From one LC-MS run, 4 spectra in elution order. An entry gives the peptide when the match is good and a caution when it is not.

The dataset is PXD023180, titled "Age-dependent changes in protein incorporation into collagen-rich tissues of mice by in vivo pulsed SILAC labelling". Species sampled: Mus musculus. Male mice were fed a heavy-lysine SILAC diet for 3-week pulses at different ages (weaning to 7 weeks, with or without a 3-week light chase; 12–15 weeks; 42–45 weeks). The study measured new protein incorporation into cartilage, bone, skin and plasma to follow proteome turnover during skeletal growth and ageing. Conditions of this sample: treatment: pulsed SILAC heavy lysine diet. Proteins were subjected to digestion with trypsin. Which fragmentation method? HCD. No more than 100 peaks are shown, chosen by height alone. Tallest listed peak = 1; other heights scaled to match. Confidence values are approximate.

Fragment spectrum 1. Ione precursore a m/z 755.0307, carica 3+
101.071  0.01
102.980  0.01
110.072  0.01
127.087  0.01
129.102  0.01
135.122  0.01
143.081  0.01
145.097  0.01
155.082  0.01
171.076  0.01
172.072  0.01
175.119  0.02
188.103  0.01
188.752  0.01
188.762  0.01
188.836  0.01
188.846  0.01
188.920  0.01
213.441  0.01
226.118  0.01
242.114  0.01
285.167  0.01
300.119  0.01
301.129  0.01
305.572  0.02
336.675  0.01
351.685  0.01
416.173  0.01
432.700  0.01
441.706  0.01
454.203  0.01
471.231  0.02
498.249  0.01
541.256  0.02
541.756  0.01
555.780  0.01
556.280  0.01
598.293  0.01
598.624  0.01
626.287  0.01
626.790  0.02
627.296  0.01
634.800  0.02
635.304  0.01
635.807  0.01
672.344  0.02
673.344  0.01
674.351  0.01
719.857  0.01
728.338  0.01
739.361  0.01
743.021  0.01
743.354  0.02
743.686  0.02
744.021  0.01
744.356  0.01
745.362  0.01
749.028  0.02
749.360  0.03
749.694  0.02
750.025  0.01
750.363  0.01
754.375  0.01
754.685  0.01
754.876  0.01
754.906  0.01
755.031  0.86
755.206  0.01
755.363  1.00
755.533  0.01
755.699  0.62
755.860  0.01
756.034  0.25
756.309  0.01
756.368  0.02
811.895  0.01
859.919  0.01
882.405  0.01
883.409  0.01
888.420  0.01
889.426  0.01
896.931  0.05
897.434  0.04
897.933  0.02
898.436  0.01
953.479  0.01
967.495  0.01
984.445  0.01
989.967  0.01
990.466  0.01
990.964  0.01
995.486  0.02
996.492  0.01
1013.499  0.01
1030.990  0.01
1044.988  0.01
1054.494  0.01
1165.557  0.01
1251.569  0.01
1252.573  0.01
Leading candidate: GARGEP[Oxidation]GPSGLP[Oxidation]GPP[Oxidation]GERGGP[Oxidation]GSR
Certainty: likely, 70%
Peak identities:
ion	m/z
precursor+++ M+1	755.363
precursor+++	755.031
precursor+++ M+2	755.699
precursor+++ M+3	756.034
y19++	896.931
y19++ M+1	897.434
precursor-NH3+++	749.360
y1	175.119
y13++	634.800
precursor-NH3+++ M+1	749.694
y19++ M+2	897.933
b11	995.486
b5	471.231
y13-NH3++ M+1	626.790
precursor-H2O+++	749.028
y11-NH3++	541.256
y21++	989.967
y13-NH3++	626.287
y7++	351.685
internal P[Oxidation]G	171.076
precursor-NH3+++ M+2	750.025
y21++ M+1	990.466
y13-NH3	1251.569
y13++ M+1	635.304
b3	285.167
b10	882.405
a11	967.495
internal GP	155.082
y13-NH3++ M+2	627.296
b11 M+1	996.492
y11-NH3++ M+1	541.756
internal GP-CO	127.087
precursor-NH3+++ M+3	750.363
y19++ M+3	898.436
y21++ M+2	990.964
b10 M+1	883.409
y13-NH3 M+1	1252.573
internal GEP[Oxidation]	300.119
internal P[Oxidation]G-CO	143.081
b23++	1044.988
y9	888.420
y10-NH3	984.445
b10-H2O++	432.700
b10++	441.706
y17++	811.895
y13++ M+2	635.807
b13	1165.557
a2	101.071
b11++	498.249
b5-NH3	454.203
y15++	719.857
internal GPS	242.114
y9 M+1	889.426

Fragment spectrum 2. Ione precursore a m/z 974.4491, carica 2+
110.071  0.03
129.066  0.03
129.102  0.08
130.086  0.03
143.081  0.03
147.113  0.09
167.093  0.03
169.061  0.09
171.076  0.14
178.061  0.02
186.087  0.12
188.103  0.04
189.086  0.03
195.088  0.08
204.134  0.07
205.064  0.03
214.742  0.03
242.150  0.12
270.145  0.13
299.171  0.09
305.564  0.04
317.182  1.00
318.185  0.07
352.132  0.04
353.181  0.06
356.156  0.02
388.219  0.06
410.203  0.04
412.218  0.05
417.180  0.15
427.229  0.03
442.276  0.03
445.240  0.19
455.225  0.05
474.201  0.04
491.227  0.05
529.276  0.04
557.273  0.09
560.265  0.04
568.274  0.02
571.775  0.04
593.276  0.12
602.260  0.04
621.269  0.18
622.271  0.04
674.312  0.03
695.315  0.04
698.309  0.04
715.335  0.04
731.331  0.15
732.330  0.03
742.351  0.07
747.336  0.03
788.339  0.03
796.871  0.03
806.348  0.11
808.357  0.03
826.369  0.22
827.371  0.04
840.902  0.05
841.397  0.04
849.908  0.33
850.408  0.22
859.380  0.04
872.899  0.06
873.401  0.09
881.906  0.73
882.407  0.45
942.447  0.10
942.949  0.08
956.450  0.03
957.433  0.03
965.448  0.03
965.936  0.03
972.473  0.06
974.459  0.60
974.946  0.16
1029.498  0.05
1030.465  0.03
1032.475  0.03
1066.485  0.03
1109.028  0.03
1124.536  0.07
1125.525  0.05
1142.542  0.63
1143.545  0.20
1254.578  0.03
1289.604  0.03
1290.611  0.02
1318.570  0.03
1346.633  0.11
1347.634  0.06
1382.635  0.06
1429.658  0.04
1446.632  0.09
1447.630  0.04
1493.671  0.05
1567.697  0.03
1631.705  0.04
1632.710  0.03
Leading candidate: GQP[Oxidation]GVM[Oxidation]GFP[Oxidation]GP[Oxidation]KGNDGAP[Oxidation]GK
Certainty: likely, 75%
Peak identities:
ion	m/z
y3	317.182
y18++	881.906
y12	1142.542
y18++ M+1	882.407
y18-CH4SO++	849.908
y18-CH4SO++ M+1	850.408
y12 M+1	1143.545
y5	445.240
internal P[Oxidation]GVM[Oxidation]GF	621.269
y8	731.331
internal P[Oxidation]GVM[Oxidation]	417.180
internal P[Oxidation]G	171.076
internal P[Oxidation]GV	270.145
b2	186.087
internal P[Oxidation]K	242.150
b8	806.348
y14	1346.633
precursor-CH4SO++	942.447
y1	147.113
b2-NH3	169.061
y3-H2O	299.171
y18-NH3++	873.401
precursor-CH4SO++ M+1	942.949
y1-H2O	129.102
y3 M+1	318.185
b8-CH4SO	742.351
y12-H2O	1124.536
y2	204.134
y4	388.219
y10	972.473
y14 M+1	1347.634
y15	1493.671
internal P[Oxidation]GP[Oxidation]K	412.218
y11	1029.498
y12-NH3	1125.525
b5	455.225
y12++	571.775
internal M[Oxidation]GF	352.132
internal P[Oxidation]GVM[Oxidation]G	474.201
internal P[Oxidation]GVM[Oxidation]GF M+1	622.271
y15-CH4SO++	715.335
b6	602.260
y6	560.265
b17	1631.705
y15++	747.336
y8 M+1	732.330
y1-NH3	130.086
precursor-H2O++	965.448
internal GA	129.066
y13	1289.604
a5	427.229
internal P[Oxidation]G-CO	143.081
b8-H2O	788.339
y16++	796.871
precursor-NH3++	965.936
b17 M+1	1632.710
y7	674.312
internal M[Oxidation]G	205.064
y13 M+1	1290.611
b4	356.156

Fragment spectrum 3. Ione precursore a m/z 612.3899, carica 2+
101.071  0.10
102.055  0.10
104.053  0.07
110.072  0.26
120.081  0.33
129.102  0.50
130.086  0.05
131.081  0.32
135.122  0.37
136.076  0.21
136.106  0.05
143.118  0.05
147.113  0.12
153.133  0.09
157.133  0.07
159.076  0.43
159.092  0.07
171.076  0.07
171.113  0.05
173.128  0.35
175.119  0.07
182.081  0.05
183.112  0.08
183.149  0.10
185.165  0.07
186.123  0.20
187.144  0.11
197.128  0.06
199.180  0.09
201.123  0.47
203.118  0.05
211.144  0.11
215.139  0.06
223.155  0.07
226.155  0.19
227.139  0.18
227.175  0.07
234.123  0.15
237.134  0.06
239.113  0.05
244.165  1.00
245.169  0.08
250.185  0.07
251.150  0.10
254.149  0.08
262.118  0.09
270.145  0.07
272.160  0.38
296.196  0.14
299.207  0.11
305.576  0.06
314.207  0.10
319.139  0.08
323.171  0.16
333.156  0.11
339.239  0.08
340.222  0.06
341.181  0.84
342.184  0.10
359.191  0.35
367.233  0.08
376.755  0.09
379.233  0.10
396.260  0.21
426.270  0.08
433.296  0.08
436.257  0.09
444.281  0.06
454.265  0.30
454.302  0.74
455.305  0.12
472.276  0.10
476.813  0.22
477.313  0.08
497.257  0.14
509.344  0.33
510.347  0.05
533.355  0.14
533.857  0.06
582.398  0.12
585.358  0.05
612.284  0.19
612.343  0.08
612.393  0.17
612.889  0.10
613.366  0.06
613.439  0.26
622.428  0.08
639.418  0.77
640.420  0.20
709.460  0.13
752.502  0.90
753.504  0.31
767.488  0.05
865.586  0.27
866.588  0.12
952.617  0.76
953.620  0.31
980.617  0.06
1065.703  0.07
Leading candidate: SAISILGKPLPK
Certainty: confident, 99%
Organism: Mus musculus
Termini: one end was not made by the enzyme
Peak identities:
ion	m/z
y2	244.165
y7	752.502
b4-H2O	341.181
y6	639.418
y9	952.617
y4	454.302
y1-H2O	129.102
internal IS	201.123
b2	159.076
b3	272.160
b4	359.191
internal IS-CO	173.128
a2	131.081
y7 M+1	753.504
y9 M+1	953.620
b5-H2O	454.265
y8	865.586
y9++	476.813
internal LGKP	396.260
internal GK	186.123
y6 M+1	640.420
y2-H2O	226.155
y2-NH3	227.139
precursor++	612.393
internal ISI-H2O	296.196
y10++	533.355
y1	147.113
y5	582.398
y4 M+1	455.305
y8 M+1	866.588
internal PL	211.144
internal LGK	299.207
precursor++ M+1	612.889
internal ISI	314.207
internal PL-CO	183.149
b4-H2O M+1	342.184
b5	472.276
internal IL-CO	199.180
y7++	376.755
y3-H2O	339.239
y9++ M+1	477.313
b3-H2O	254.149
y2 M+1	245.169
y8++	433.296
internal IS-H2O	183.112
y10	1065.703
internal IL	227.175
b10	980.617
y10++ M+1	533.857
a5	444.281
y3-NH3	340.222
internal LG-CO	143.118
y1-NH3	130.086
internal LG	171.113
b6	585.358

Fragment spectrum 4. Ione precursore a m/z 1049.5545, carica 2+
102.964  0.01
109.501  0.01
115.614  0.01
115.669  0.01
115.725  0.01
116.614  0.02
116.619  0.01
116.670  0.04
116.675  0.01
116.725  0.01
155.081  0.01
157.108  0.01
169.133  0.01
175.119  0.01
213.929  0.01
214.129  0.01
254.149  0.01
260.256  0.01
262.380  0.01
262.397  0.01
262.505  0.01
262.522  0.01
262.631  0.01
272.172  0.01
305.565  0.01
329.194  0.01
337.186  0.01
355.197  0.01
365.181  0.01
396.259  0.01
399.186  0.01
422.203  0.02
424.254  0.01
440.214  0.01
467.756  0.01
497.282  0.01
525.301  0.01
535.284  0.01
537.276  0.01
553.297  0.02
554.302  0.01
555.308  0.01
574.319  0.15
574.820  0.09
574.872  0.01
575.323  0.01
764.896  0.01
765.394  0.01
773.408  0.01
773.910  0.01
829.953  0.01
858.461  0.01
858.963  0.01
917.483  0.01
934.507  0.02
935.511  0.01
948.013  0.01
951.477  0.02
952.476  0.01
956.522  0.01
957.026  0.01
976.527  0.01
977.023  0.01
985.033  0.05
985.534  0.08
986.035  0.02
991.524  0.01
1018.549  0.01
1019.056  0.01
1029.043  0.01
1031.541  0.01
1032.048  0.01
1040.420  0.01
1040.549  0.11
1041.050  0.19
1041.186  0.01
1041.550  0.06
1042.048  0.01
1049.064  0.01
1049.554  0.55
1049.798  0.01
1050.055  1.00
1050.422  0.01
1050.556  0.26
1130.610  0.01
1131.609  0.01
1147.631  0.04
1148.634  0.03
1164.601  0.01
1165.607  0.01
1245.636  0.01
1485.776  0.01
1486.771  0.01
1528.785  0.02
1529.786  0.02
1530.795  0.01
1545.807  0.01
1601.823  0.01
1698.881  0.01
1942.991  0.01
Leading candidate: EGPVGLP[Oxidation]GIDGRP[Oxidation]GPIGPAGPR
Certainty: likely, 70%
Peak identities:
ion	m/z
precursor++ M+1	1050.055
precursor++	1049.554
precursor++ M+2	1050.556
precursor-NH3++	1041.050
y12++	574.319
precursor-H2O++	1040.549
y12++ M+1	574.820
y21++ M+1	985.534
precursor-NH3++ M+1	1041.550
y21++	985.033
y12	1147.631
y12 M+1	1148.634
b5-H2O	422.203
y16-NH3	1528.785
b6	553.297
b10	951.477
y10	934.507
y21++ M+2	986.035
y16-NH3 M+1	1529.786
y16++	773.408
b6 M+1	554.302
y16++ M+1	773.910
y16-NH3++ M+1	765.394
y10 M+1	935.511
internal P[Oxidation]GID	399.186
y12++ M+2	575.323
b10 M+1	952.476
b5	440.214
b6-H2O	535.284
y16-NH3++	764.896
b4-H2O	365.181
y21-NH3++	976.527
y12-NH3	1130.610
y20++ M+1	957.026
y1	175.119
b12	1164.601
a6	525.301
internal GPV	254.149
y18++	858.461
y17++	829.953
b12 M+1	1165.607
y13-NH3	1245.636
y5	497.282
y18++ M+1	858.963
y12-NH3 M+1	1131.609
y20++	956.522
y16-NH3 M+2	1530.795
y6-NH3	537.276
y1-H2O	157.108
internal GR	214.129
y16	1545.807
precursor-NH3++ M+2	1042.048
b6 M+2	555.308
y10-NH3	917.483
b18	1698.881
internal GP	155.081
y2	272.172
y3	329.194
y20-NH3++	948.013
y21-NH3++ M+1	977.023
b17	1601.823